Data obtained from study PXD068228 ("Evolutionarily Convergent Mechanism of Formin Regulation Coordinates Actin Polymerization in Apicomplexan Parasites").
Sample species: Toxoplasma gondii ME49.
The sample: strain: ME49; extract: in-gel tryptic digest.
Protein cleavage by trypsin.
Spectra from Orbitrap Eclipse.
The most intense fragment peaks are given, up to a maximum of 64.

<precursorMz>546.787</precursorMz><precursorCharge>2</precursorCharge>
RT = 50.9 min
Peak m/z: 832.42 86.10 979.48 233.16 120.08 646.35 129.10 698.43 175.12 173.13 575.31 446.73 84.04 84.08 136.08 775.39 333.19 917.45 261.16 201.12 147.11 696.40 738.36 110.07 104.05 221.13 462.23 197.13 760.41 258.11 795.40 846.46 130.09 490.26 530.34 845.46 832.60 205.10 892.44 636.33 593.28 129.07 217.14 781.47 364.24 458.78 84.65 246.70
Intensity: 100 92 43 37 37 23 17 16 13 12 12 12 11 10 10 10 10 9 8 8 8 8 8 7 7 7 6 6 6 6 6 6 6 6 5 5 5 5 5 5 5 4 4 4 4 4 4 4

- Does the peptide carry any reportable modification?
  No, there is none to report.

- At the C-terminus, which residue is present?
  The residue is arginine (R).

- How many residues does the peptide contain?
  10 residues long.

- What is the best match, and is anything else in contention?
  {"IFGEALEGTR": 0.99}

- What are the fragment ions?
  E-H2O immonium at 84.04 | L/I immonium at 86.10 | F immonium at 120.08 | y1 at 175.12 | internal-FG at 205.10 | a2 at 233.16 | internal-GEA at 258.11 | b2 at 261.16 | y3 at 333.19 | y4 at 462.23 | y5 at 575.31 | y6 at 646.35 | y7 at 775.39 | y8 at 832.42 | y9 at 979.48